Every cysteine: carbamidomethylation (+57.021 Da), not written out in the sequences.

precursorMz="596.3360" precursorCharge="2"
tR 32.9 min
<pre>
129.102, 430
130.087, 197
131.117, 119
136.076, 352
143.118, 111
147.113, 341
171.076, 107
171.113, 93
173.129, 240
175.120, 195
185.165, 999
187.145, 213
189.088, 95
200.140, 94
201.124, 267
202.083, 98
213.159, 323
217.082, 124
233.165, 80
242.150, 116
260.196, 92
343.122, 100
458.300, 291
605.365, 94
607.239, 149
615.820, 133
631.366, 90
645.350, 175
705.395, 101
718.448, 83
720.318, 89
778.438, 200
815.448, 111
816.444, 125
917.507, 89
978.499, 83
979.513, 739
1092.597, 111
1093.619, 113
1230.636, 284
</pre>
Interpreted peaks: 147.113 (y1) | 260.196 (y2) | 631.366 (y5) | 778.438 (y6) | 979.513 (y8) | 1092.597 (y9) | 213.159 (b2) | 129.102 (y1-H2O) | 130.087 (y1-NH3) | 185.165 (a2)
Putative peptide: VLSNFEEIIK
Probability: 99%
Competing matches: none
Modifications: none | Formula: C55H90N12O17 | Order not shown by the fragments: S3-N4, E6-I8

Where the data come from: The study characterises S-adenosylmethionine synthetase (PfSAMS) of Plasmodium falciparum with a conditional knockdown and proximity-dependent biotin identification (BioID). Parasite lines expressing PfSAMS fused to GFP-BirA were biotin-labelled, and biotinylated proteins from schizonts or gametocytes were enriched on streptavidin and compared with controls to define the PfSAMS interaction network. Conditions of this sample: organism: Plasmodium falciparum; strain: NF54; extract: streptavidin pull-down of biotinylated proteins; method: nanoLC-MS/MS Orbitrap Exploris 480 DDA positive mode. Proteins were cut into peptides with trypsin. How were the ions fragmented? By HCD.